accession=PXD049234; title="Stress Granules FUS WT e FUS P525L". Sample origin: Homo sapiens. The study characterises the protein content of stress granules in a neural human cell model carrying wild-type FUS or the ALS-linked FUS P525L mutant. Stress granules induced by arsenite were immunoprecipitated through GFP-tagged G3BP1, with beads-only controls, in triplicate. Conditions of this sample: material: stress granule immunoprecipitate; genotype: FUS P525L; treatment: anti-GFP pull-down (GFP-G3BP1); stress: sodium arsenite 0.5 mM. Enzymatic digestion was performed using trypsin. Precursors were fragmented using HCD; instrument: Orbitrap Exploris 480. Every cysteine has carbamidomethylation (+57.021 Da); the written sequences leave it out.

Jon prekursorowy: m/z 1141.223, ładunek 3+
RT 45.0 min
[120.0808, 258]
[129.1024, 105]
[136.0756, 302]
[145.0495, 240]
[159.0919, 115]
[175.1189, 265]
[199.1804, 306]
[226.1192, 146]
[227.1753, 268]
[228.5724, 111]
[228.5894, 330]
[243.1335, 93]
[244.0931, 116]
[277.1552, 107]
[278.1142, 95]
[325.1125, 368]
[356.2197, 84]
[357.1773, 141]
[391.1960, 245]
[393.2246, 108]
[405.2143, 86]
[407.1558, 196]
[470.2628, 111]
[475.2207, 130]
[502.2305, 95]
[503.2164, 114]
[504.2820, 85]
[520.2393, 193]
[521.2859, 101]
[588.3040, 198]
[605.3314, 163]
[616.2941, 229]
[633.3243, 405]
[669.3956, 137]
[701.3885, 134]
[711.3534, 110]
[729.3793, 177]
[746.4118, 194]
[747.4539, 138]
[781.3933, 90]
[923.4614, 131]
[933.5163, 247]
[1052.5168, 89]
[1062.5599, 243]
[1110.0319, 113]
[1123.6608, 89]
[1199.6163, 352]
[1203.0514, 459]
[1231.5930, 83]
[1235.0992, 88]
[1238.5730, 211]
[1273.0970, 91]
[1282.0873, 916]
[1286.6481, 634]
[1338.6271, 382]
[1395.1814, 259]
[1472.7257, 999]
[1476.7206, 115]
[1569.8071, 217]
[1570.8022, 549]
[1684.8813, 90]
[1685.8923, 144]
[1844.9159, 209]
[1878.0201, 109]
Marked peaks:
mz,ion
175.1189,y1 +R
393.2246,y3 +AF
521.2859,y4 +Q
747.4539,y6 +IL
933.5163,y8 +GE
1062.5599,y9 +E
1199.6163,y10 +H
1286.6481,y11 +S
1472.7257,y12 +W
1684.8813,y14 +LV
1844.9159,y15 +C
1052.5168,y17^2 +CV
1110.0319,y18^2 +D
1203.0514,y20^2 +GE
1238.5730,y21^2 +A
1282.0873,y22^2 +S
1338.6271,y23^2 +I
1395.1814,y24^2 +L
1476.7206,y25^2 +Y
227.1753,b2 +LL
356.2197,b3 +E
470.2628,b4 +N
633.3243,b5 +Y
746.4118,b6 +L
1273.0970,y22-H2O^2
616.2941,b5-NH3
729.3793,b6-NH3
199.1804,a2
605.3314,a5
243.1335,internal LE
244.0931,internal EN
277.1552,internal YL
278.1142,internal NY
357.1773,internal LEN
391.1960,internal NYL
407.1558,internal ENY
504.2820,internal NYLI
520.2393,internal LENY
120.0808,imm. F
136.0756,imm. Y
159.0919,imm. W
1685.8923,y14 isotope
Peptide matches: {"LLENYLISAGEDCVCLVWSHEGEILQAFR": "99%"}
PTMs: only the fixed ones; Formula: C152H233N39O47S2; Theoretical neutral mass: 3420.6482 Da; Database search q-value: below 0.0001; Measured neutral mass: 3420.647 Da; Order taken from the database: G10-E11, C13-V14, L16-V17, G22-E23, A27-F28